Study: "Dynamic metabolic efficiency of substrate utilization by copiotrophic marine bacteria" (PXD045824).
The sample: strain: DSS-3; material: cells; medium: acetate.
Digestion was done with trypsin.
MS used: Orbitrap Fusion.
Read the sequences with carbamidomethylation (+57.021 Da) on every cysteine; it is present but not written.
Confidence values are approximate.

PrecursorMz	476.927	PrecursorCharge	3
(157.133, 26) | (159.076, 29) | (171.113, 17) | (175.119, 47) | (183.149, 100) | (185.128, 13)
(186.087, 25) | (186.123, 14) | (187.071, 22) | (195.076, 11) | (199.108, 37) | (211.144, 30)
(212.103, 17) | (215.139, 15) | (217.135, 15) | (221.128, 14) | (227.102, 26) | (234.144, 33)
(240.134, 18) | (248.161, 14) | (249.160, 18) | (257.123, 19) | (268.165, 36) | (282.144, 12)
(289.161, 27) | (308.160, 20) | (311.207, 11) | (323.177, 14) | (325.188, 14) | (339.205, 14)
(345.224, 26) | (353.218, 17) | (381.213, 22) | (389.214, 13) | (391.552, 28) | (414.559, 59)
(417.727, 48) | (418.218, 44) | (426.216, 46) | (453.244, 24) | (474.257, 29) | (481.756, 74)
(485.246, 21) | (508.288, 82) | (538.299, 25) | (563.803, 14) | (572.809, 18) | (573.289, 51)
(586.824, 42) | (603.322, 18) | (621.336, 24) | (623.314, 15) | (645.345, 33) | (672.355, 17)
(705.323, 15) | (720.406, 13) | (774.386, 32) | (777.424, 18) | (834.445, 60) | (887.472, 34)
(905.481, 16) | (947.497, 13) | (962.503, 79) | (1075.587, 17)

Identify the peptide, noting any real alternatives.
  AANPLGAGGGGKPFSK [highly likely]

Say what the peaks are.
186.09 [internal GAG]; 234.14 [y2+]; 257.12 [b3+]; 268.17 [internal PLG]; 325.19 [internal NPL]; 339.21 [internal PLGA]; 381.21 [y3+]; 389.21 [y8++]; 391.55 [y13+++]; 417.73 [y9++]; 453.24 [y10++]; 481.76 [y11++]; 538.30 [y12++]; 586.82 [y13++]; 720.41 [y7+]; 777.42 [y8+]; 834.45 [y9+]; 887.47 [y10-H2O+]; 905.48 [y10+]; 962.50 [y11+]; 1075.59 [y12+]